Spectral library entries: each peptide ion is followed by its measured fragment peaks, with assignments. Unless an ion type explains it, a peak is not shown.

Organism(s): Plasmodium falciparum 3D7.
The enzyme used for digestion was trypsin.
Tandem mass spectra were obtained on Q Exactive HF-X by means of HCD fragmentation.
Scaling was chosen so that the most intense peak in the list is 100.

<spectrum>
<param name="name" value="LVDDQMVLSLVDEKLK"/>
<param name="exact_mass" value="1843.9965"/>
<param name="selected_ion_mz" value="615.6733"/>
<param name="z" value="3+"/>
<mass_to_charge>1274.730 1143.695 1044.627 931.552 844.525 731.424 702.313 632.363 571.282 517.337 490.163 388.291 359.120 310.174 185.165 129.103</mass_to_charge>
<i>7 20 45 41 8 26 11 24 7 10 24 8 41 7 100 39</i>
<ann>"y11" "y10" "y9" "y8" "y7" "y6" "b6" "y5" "b5" "y4" "int DDQM" "y3" "int DDQ" "b3-H2O" "a2" "y1-H2O"</ann>
</spectrum>
Confidence: 98%